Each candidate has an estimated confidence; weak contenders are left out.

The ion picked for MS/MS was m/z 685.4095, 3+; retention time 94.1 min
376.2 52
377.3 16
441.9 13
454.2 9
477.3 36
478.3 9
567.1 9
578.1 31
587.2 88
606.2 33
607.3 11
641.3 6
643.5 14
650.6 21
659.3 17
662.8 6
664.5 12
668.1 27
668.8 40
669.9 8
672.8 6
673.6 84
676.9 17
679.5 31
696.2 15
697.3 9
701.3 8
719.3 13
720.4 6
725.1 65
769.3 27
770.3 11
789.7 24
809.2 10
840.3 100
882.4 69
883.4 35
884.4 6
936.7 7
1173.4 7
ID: (+229.16)-SEPLIIPQDLLETK(+229.16) [0.90]
Mods: a TMT 6/10/11-plex tag on the N-terminus and a TMT 6/10/11-plex tag on K14; Theoretical neutral mass: 2053.2077 Da; Precursor mass error: -0.5 ppm; Matched intensity: 71%; Cleavages seen: 6 of 13; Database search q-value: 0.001; Protein: Protocadherin gamma A3 (Pcdhga3, Q91XY5); Location: 784-797; Observed mass: 2053.207 Da
Peaks accounted for:
840.3 b_13++
587.2 y_8++
882.4 b_6
725.1 b_11++
376.2 y_1
668.8 b_10++
477.3 y_2
883.4 b_6 isotope
606.2 y_3
679.5 precursor-H2O+++
769.3 b_5
789.7 b_12++
659.3 b_10-H2O++
377.3 y_1 isotope
643.5 y_9++
719.3 y_4
441.9 b_6++
770.3 b_5 isotope
607.3 y_3 isotope
478.3 y_2 isotope
701.3 y_4-H2O
720.4 y_4 isotope

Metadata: Sample from Mus musculus. The sample was digested using trypsin. Fragmentation was done with CID. Expect fragment mass errors of up to 0.5 m/z.